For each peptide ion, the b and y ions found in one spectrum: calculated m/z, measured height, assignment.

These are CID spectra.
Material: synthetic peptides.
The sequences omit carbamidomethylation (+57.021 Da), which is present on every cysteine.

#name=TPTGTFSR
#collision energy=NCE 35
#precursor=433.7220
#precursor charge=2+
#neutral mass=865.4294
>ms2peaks
175.119 2 y1;
199.108 36 b2;
255.637 2 y4^2+;
262.151 4 y2;
300.155 4 b3;
334.672 10 y6^2+;
357.177 4 b4;
383.198 100 y7^2+;
409.219 11 y3;
458.225 3 b5;
510.267 12 y4;
567.289 38 y5;
668.336 66 y6;
692.325 1 b7;
765.389 3 y7
//

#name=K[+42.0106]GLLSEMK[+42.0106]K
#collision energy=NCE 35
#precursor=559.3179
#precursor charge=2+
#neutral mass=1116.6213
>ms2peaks
228.134 14 b2;
271.171 3 b5^2+;
317.218 16 y2;
335.692 2 b6^2+;
341.218 74 b3;
389.212 3 y6^2+;
401.212 1 b7^2+;
445.754 3 y7^2+;
448.259 23 y3;
454.302 27 b4;
474.265 1 y8^2+;
486.265 3 b8^2+;
541.334 28 b5;
577.301 17 y4;
664.333 100 y5;
670.377 14 b6;
777.417 58 y6;
801.417 10 b7;
890.502 18 y7;
947.523 8 y8;
971.523 4 b8
//

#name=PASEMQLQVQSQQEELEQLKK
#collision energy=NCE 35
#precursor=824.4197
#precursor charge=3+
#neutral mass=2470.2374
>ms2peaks
256.129 2 b3;
385.172 5 b4;
388.292 2 y3;
516.350 9 y4;
572.814 2 y9^2+;
636.843 2 y10^2+;
644.271 12 b6;
645.393 11 y5;
680.359 16 y11^2+;
744.389 12 y12^2+;
757.355 12 b7;
758.477 16 y6;
793.923 28 y13^2+;
857.952 26 y14^2+;
885.413 12 b8;
887.520 11 y7;
914.494 46 y15^2+;
984.482 11 b9;
1016.562 12 y8;
1044.044 44 y17^2+;
1108.565 18 y18^2+;
1112.541 16 b10;
1144.621 14 y9;
1152.081 100 y19^2+;
1187.600 26 y20^2+;
1199.573 4 b11;
1359.711 7 y11;
1487.770 4 y12
//

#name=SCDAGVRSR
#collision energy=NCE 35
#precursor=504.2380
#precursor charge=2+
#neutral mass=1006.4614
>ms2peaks
175.119 4 y1;
248.070 3 b2;
262.151 5 y2;
287.675 2 y5^2+;
323.193 100 y6^2+;
363.097 6 b3;
373.666 1 b7^2+;
380.707 8 y7^2+;
417.182 3 b8^2+;
418.252 3 y3;
434.134 2 b4;
460.722 6 y8^2+;
491.155 5 b5;
574.342 3 y5;
590.224 2 b6;
645.379 2 y6;
746.325 4 b7;
760.406 3 y7;
833.357 5 b8
//

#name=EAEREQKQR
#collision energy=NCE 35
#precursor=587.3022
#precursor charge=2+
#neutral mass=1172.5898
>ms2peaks
175.119 13 y1;
201.087 6 b2;
303.178 7 y2;
308.140 9 b5^2+;
344.690 4 y5^2+;
422.741 54 y6^2+;
431.272 11 y3;
486.231 20 b4;
487.262 100 y7^2+;
500.246 11 b8^2+;
522.781 100 y8^2+;
559.331 17 y4;
615.273 22 b5;
688.374 13 y5;
743.332 6 b6;
871.427 11 b7;
973.517 4 y7;
999.485 20 b8
//

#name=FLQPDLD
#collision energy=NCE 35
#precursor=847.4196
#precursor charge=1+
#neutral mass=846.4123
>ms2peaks
261.160 2 b2;
362.156 1 y3;
389.218 9 b3;
459.209 100 y4;
486.271 1 b4;
587.267 19 y5;
601.298 4 b5;
700.351 1 y6;
714.382 57 b6
//

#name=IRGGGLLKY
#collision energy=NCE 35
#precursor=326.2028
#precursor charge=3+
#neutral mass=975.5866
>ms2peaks
182.081 25 y1;
212.134 12 y3^2+;
268.676 12 y4^2+;
277.674 25 b6^2+;
310.176 12 y2;
423.260 100 y3;
432.259 12 y8^2+;
441.257 31 b5;
554.341 12 b6
//

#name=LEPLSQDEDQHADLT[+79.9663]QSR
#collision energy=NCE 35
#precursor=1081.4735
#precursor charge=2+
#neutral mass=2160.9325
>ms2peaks
390.210 6 y3;
453.271 1 b4;
571.224 2 y4;
668.361 1 b6;
684.308 5 y5;
783.388 3 b7;
799.335 6 y6;
855.342 5 y14^2+;
870.372 6 y7;
911.884 100 y15^2+;
912.431 3 b8;
960.410 51 y16^2+;
1007.431 4 y8;
1024.932 4 y17^2+;
1027.458 12 b9;
1135.489 1 y9;
1155.516 3 b10;
1250.516 3 y10;
1292.575 7 b11;
1363.612 9 b12;
1379.559 3 y11;
1478.639 12 b13;
1494.586 3 y12;
1591.724 8 b14;
1709.676 1 y14;
1900.796 1 b16
//

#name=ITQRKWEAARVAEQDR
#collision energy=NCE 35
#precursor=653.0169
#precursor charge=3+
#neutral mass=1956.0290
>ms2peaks
418.204 7 y3;
437.230 1 y7^2+;
472.749 1 y8^2+;
499.299 3 b4;
508.268 41 y9^2+;
542.799 1 b9^2+;
547.247 3 y4;
572.789 2 y10^2+;
618.284 8 y5;
620.849 9 b10^2+;
627.394 4 b5;
665.829 3 y11^2+;
705.902 2 b12^2+;
717.353 9 y6;
729.876 8 y12^2+;
770.423 23 b13^2+;
813.473 2 b6;
834.452 6 b14^2+;
891.966 100 b15^2+;
942.516 15 b7;
944.491 1 y8
//

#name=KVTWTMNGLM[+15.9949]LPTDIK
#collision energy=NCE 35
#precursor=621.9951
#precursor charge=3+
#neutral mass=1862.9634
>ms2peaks
228.171 3 b2;
258.152 2 b4^2+;
260.197 17 y2;
287.166 5 y5^2+;
329.218 5 b3;
343.708 12 y6^2+;
374.197 3 b6^2+;
375.224 7 y3;
417.225 22 y7^2+;
431.218 5 b7^2+;
459.729 7 b8^2+;
473.768 10 y8^2+;
476.271 7 y4;
502.278 36 y9^2+;
515.298 19 b4;
516.271 36 b9^2+;
559.300 24 y10^2+;
573.324 100 y5;
589.788 48 b10^2+;
616.345 5 b5;
646.331 34 b11^2+;
675.344 9 y12^2+;
686.408 53 y6;
694.857 5 b12^2+;
745.381 5 b13^2+;
747.386 19 b6;
768.383 12 y13^2+;
802.894 29 b14^2+;
818.907 26 y14^2+;
833.444 95 y7;
859.436 38 b15^2+;
861.429 10 b7;
868.442 10 y15^2+;
918.450 14 b8;
946.528 3 y8;
1003.549 5 y9;
1031.534 14 b9;
1117.592 2 y10;
1178.570 3 b10;
1291.654 3 b11
//

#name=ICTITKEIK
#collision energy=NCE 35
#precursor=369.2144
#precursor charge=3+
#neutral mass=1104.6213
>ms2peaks
147.113 7 y1;
195.123 2 y3^2+;
260.197 5 y2;
359.202 4 b6^2+;
423.723 100 b7^2+;
480.265 5 b8^2+;
488.254 13 b4;
496.776 54 y8^2+;
517.334 1 y4;
589.301 2 b5;
846.439 3 b7
//

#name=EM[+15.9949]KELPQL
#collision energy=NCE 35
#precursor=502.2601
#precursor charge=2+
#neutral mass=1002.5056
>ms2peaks
260.160 4 y2;
277.085 1 b2;
357.213 100 y3;
372.683 12 b6^2+;
405.180 2 b3;
436.713 26 b7^2+;
437.739 1 y7^2+;
470.297 14 y4;
534.223 1 b4;
647.307 13 b5;
727.435 9 y6;
744.360 2 b6;
872.418 2 b7
//

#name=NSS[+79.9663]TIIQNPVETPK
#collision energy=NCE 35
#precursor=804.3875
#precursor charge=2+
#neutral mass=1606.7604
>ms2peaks
244.166 7 y2;
345.213 25 y3;
369.081 3 b3;
392.714 2 y7^2+;
456.743 3 y8^2+;
470.128 7 b4;
474.256 12 y4;
513.285 2 y9^2+;
569.827 4 y10^2+;
573.324 4 y5;
583.212 11 b5;
620.351 4 y11^2+;
670.377 39 y6;
696.296 10 b6;
703.850 5 y12^2+;
747.366 21 y13^2+;
784.420 68 y7;
824.355 11 b7;
912.479 78 y8;
938.398 12 b8;
1025.563 100 y9;
1035.451 2 b9;
1134.519 2 b10;
1138.647 20 y10;
1239.694 6 y11;
1263.562 11 b11;
1364.609 7 b12
//